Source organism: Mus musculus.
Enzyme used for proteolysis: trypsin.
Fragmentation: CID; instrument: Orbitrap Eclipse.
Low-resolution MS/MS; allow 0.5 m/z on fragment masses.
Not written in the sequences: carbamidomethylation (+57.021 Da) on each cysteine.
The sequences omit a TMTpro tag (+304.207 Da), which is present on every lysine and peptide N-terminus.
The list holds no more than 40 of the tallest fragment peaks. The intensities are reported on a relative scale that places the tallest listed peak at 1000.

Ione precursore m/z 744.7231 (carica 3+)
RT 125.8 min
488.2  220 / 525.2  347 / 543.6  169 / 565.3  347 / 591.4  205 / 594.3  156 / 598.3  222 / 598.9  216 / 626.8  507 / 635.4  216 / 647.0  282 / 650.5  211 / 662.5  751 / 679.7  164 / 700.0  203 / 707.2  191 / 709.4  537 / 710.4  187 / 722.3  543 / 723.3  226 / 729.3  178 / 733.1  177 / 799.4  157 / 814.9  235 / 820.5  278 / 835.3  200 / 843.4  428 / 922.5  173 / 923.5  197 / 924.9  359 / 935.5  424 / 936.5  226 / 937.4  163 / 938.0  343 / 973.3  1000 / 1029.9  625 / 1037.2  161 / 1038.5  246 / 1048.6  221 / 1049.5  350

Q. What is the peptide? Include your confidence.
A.
#1 LQYPELFDSLSM[Oxidation]EALR [0.99]

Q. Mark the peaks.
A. 488.2: y4, 635.4: y5, 647.0: b8-H2O 2+, 709.4: b3, 710.4: b3 isotope, 722.3: y6, 723.3: y6 isotope, 799.4: b11 2+, 922.5: y8, 935.5: b5, 936.5: b5 isotope, 973.3: b14 2+, 1029.9: b15 2+, 1048.6: b6

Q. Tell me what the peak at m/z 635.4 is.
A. Assignment for m/z 635.4: y5, i.e. the last 5 residues (MEALR), charge 1+.